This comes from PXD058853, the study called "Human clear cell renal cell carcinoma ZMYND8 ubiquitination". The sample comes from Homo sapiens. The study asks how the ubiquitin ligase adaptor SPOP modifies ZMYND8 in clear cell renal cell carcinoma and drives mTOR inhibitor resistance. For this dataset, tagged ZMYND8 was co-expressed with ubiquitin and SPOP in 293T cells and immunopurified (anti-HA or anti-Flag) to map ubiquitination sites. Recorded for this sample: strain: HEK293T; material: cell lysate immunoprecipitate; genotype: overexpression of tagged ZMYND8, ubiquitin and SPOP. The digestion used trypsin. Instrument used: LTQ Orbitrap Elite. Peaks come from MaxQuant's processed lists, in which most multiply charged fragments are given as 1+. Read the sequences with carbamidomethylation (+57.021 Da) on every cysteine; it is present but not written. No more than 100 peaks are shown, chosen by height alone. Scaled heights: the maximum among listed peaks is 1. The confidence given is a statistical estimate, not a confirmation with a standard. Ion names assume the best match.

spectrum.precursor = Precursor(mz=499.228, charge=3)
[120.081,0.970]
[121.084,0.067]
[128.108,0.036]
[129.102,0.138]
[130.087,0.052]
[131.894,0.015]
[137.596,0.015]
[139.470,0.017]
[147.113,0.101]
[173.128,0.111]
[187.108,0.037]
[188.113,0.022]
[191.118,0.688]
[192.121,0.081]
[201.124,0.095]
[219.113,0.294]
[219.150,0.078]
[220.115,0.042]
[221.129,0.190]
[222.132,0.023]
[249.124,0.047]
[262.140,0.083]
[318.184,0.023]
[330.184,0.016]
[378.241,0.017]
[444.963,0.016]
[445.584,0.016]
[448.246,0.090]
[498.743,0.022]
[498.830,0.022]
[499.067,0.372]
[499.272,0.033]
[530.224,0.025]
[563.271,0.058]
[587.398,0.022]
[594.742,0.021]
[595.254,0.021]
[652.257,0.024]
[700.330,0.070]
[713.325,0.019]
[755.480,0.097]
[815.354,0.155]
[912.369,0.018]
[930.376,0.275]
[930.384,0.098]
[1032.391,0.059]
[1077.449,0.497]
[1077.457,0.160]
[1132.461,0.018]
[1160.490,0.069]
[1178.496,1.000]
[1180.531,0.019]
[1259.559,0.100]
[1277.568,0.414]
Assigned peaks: 120.081 (imm(F)), 121.084 (imm(F) M+1), 129.102 (y(1)-H2O), 130.087 (y(1)-NH3), 147.113 (y(1)), 173.128 (int. VT-CO), 187.108 (int. SV), 191.118 (a(2)), 192.121 (a(2) M+1), 201.124 (int. VT), 219.113 (b(2)), 220.115 (b(2) M+1), 221.129 (int. TF-CO), 222.132 (int. TF-CO M+1), 249.124 (int. TF), 262.140 (y(2)), 318.184 (b(3)), 448.246 (y(4)), 530.224 (y(9)-H2O^2+), 563.271 (y(5)), 700.330 (y(6)), 815.354 (y(7)), 912.369 (y(8)-H2O), 930.376 (y(8)), 1077.449 (y(9)), 1160.490 (y(10)-H2O), 1178.496 (y(10)), 1259.559 (y(11)-H2O), 1277.568 (y(11))
Peptide call: AFVTFDDHDSVDK
Chance of being right: 99%
Modified residues: none; Elemental formula: C66H94N16O24; Intensity explained: 82%; Bond coverage: 10 of 12; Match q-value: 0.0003; Residues the ladder does not order: A1-F2, S10-V11